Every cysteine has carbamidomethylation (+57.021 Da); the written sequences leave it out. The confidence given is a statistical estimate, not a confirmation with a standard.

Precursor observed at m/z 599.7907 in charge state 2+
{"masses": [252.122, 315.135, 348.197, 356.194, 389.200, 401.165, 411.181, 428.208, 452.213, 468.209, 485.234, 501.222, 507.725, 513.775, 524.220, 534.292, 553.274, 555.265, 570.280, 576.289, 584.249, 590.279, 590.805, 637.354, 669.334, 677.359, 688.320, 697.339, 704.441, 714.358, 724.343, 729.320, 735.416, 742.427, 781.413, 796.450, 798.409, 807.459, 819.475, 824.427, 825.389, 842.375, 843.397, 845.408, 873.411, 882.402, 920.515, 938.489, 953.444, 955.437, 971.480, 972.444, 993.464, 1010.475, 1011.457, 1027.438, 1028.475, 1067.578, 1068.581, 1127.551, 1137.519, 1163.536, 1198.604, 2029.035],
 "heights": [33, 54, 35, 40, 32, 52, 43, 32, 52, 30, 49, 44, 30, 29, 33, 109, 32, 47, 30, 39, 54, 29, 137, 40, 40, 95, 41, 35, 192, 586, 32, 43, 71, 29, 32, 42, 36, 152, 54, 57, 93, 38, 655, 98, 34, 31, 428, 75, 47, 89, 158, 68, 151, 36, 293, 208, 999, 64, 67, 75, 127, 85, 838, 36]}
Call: AVGQELSLNMH
Est. probability: 99%
Precursor error: -12.0 ppm
Intensity explained: 44%
Bonds covered: 6 of 10
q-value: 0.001
Measured neutral mass: 1197.567 Da
Residues the ladder does not order: L6-L8, N9-H11
Fragment ions: 401.165 = y3, 714.358 = y6, 843.397 = y7, 971.480 = y8, 1028.475 = y9, 1127.551 = y10, 356.194 = b4, 485.234 = b5, 584.249 = y5-NH3, 697.339 = y6-NH3, 825.389 = y7-H2O, 953.444 = y8-H2O, 1010.475 = y9-H2O, 1011.457 = y9-NH3, 555.265 = y10-H2O(2+), 468.209 = b5-NH3, 781.413 = b8-NH3

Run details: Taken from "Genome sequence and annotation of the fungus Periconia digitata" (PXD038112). The material is from Periconia digitata. Experimental condition: strain: Y3 (CNCM I-4278); material: mycelium. Proteins were digested with trypsin. These spectra were measured on timsTOF Pro.